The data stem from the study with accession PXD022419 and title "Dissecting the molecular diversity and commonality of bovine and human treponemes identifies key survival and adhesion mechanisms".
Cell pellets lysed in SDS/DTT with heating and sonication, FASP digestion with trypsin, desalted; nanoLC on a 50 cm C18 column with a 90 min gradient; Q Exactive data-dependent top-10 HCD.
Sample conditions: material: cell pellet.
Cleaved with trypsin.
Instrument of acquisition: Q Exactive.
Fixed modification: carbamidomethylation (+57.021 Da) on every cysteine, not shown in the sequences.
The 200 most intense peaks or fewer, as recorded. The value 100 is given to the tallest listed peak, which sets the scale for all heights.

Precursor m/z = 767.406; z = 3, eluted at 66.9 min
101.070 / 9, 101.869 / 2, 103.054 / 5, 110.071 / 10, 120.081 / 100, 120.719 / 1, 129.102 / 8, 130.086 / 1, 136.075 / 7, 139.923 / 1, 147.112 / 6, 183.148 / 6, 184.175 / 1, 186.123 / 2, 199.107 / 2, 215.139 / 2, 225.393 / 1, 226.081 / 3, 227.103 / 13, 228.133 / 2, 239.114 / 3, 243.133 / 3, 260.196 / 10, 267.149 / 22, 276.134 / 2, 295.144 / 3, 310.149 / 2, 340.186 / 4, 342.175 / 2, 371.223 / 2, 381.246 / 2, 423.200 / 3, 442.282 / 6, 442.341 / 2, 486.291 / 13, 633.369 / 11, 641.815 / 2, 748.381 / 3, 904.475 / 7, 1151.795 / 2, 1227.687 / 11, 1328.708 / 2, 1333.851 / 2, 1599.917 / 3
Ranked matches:
  FFQNVQAHTPIIGVDFPEIK | 90%
Theoretical neutral mass: 2299.2001 Da
Explained intensity: 80%
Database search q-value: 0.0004
Protein: Glycosyl transferase family 1 domain-containing protein (HMPREF9195_00271, A0AA87TFI0)
Protein positions: 300-319
Measured neutral mass: 2299.196 Da
Residues the ladder does not order: N4-T9, P10-I12, G13-V14, D15-F16, P17-E18
Assigned peaks:
120.081 → imm(F)
267.149 → a2+
486.291 → y4+
227.103 → int(PE)
1227.687 → y11+
110.071 → imm(H)
260.196 → y2+
101.070 → imm(Q)
129.102 → y1-H2O+
904.475 → y8+
147.112 → y1+
340.186 → int(PEI)
295.144 → b2+
748.381 → y6+
423.200 → b3+
243.133 → int(EI)
239.114 → int(HT)
215.139 → int(EI-CO)
199.107 → int(TP)
381.246 → int(PIIG)
310.149 → int(AHT)
276.134 → int(FQ)
371.223 → y3-H2O+
342.175 → int(QNV)
228.133 → int(VQ)
130.086 → y1-NH3+